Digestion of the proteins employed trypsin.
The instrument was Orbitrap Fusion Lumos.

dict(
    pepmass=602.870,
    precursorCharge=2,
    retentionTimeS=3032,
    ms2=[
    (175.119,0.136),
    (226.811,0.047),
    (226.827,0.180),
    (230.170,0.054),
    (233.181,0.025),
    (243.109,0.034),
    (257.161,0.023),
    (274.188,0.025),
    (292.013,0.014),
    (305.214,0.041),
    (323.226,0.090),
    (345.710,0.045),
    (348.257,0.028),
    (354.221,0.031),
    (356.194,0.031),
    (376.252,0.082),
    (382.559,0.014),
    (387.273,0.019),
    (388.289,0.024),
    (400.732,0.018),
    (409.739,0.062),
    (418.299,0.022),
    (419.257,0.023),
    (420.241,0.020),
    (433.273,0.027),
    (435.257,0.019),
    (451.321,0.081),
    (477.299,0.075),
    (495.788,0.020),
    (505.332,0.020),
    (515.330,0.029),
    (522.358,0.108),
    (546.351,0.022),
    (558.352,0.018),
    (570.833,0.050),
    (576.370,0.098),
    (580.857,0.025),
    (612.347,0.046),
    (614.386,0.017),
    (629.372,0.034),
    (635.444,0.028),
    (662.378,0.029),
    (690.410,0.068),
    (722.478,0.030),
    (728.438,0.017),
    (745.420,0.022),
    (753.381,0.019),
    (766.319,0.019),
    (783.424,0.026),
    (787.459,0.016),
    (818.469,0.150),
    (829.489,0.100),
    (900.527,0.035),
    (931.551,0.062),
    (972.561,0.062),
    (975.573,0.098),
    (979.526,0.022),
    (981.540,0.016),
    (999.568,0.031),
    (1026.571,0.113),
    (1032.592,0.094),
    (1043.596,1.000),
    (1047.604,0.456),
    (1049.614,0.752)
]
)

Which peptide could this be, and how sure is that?
[+304.2071]-ATVNQLVR
Certainty: 99%
Alternatives: none close

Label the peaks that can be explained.
  818.469 b5
  175.119 y1
  829.489 y7
  576.370 b3
  376.252 b1
  477.299 b2
  690.410 b4
  931.551 b6
  612.347 y5-NH3
  305.214 cleaved tag
  629.372 y5
  356.194 int NQL
  515.330 y4
  348.257 a1
  274.188 y2
  257.161 y2-NH3
  387.273 y3
  558.352 b3-H2O
  728.438 y6

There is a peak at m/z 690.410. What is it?
You are looking at b4 at m/z 690.410, which corresponds to the first 4 residues (ATVN), charge 1+.